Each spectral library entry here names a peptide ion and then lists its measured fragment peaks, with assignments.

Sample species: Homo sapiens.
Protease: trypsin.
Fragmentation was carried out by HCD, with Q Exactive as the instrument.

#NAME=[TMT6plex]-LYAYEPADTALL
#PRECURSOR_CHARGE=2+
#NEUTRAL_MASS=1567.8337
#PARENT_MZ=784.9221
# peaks
• 136.076	8 <Y immonium>
• 141.102	6 <internal PA-CO>
• 157.133	3 <internal AL-CO>
• 169.097	11 <internal PA>
• 173.092	1 <internal TA>
• 185.128	2 <internal AL>
• 199.072	5 <internal DT-H2O>
• 209.092	1
• 217.082	4 <internal DT>
• 230.170	16 <intact tag>
• 245.186	5 <y(2)>
• 248.180	2
• 261.054	1
• 270.108	7 <internal ADT-H2O>
• 284.124	24 <internal PAD>
• 288.119	2 <internal ADT>
• 315.260	6 <a(1)>
• 343.255	14 <b(1)>
• 349.151	1
• 367.161	26
• 376.276	7
• 385.171	4 <internal PADT>
• 438.198	3
• 447.313	6
• 456.208	1 <internal PADTA>
• 478.322	2 <a(2)>
• 506.318	17 <b(2)>
• 549.314	4
• 549.360	3 <a(3)>
• 574.839	5
• 576.352	3
• 577.355	40 <b(3)>
• 610.355	5
• 618.872	1
• 619.374	2
• 647.429	3
• 660.391	2
• 674.387	10
• 712.424	7 <a(4)>
• 730.928	3
• 740.418	38 <b(4)>
• 787.950	3
• 823.467	2
• 841.465	13 <a(5)>
• 868.459	5
• 869.461	100 <b(5)>
• 931.020	1
• 966.512	3 <b(6)>
• 1037.554	5 <b(7)>
• 1152.577	5 <b(8)>
• 1235.619	1 <b(9)-H2O>
• 1253.625	1 <b(9)>
END
P(correct): 0.99

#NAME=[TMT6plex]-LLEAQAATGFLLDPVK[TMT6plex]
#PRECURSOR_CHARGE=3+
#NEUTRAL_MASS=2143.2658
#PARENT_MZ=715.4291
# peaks
• 120.081	25 <F immonium>
• 136.076	15
• 155.082	2 <internal AT-H2O>
• 169.133	5
• 173.092	3 <internal AT>
• 200.103	6 <internal AQ>
• 202.119	4
• 212.103	2
• 226.119	6
• 230.170	23 <intact tag>
• 233.165	3
• 248.181	4
• 286.702	6 <y(3)++>
• 306.145	4 <internal TGF>
• 328.712	10
• 337.226	8
• 343.254	6 <b(1)>
• 345.198	3
• 365.239	14
• 376.276	34 <y(1)>
• 392.742	20
• 419.256	2
• 428.260	31
• 433.297	3
• 456.339	6 <b(2)>
• 463.780	3
• 475.344	12 <y(2)>
• 492.265	3
• 505.297	9
• 514.303	3
• 519.810	4
• 522.277	4
• 528.302	2
• 533.809	12
• 556.298	2
• 571.393	4
• 572.397	100 <y(3)>
• 573.352	2
• 585.382	26 <b(3)>
• 628.422	4 <a(4)>
• 656.418	19 <b(4)>
• 660.378	4
• 669.347	2
• 673.444	5
• 687.424	16 <y(4)>
• 720.377	10
• 740.381	3
• 756.482	5 <a(5)>
• 773.463	2
• 777.398	17
• 783.476	2 <y(5)-NH3>
• 784.477	35 <b(5)>
• 800.507	6 <y(5)>
• 848.472	5
• 855.513	19 <b(6)>
• 876.465	14
• 913.591	3 <y(6)>
• 926.550	16 <b(7)>
• 1009.587	2 <b(8)-H2O>
• 1027.597	4 <b(8)>
• 1066.616	6 <b(9)-H2O>
• 1084.622	11 <b(9)>
• 1203.700	4 <a(10)>
• 1231.688	4 <b(10)>
END
P(correct): 0.99